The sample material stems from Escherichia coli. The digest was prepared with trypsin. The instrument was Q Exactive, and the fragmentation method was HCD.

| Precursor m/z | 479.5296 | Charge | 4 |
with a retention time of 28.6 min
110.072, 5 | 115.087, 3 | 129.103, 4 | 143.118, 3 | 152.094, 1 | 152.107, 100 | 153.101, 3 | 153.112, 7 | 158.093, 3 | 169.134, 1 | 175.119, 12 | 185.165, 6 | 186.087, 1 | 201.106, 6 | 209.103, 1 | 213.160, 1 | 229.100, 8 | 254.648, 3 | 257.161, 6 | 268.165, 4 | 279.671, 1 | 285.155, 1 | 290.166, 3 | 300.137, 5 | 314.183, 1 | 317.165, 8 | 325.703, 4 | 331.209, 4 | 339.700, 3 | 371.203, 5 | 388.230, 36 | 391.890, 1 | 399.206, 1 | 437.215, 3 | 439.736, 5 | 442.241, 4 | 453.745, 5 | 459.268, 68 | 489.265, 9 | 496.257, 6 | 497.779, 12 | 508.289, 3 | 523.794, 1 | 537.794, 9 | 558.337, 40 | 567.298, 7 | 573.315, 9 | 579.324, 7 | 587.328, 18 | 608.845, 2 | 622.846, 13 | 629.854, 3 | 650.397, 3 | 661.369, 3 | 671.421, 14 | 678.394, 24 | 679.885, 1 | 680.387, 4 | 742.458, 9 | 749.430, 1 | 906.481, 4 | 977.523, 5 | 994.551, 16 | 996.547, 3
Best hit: KLEHAVPMAK(+68.03)ALVAGGVR
Confidence: 0.99
Theoretical neutral mass: 1914.0873 Da
Intensity explained: 64%
Bond coverage: 12 of 17
Protein's organism: Escherichia coli
Neutral mass: 1914.089 Da
Labelled peaks:
110.072 → immonium H
158.093 → y1-NH3
175.119 → y1
185.165 → int(LV-CO)
186.087 → int(AGG)
201.106 → int(PM-CO)
209.103 → int(HA)
213.160 → int(LV)
229.100 → int(PM)
254.648 → b4++
257.161 → y2-NH3
268.165 → int(AK(+68.03))
279.671 → y6++
285.155 → int(VAGG)
290.166 → b5++
300.137 → int(PMA)
314.183 → y3-NH3
331.209 → y3
339.700 → b6++
371.203 → y4-NH3
388.230 → y4
391.890 → b10+++
399.206 → int(MAK(+68.03))
437.215 → int(EHAV)
442.241 → y5-NH3
453.745 → b8++
459.268 → y5
489.265 → b9++
496.257 → int(PMAK(+68.03))
508.289 → b4
558.337 → y6
567.298 → int(PMAK(+68.03)A)
579.324 → b5
587.328 → b10++
622.846 → b11++
650.397 → a6
661.369 → b6-NH3
671.421 → y7
678.394 → b6
742.458 → y8
906.481 → b8
977.523 → b9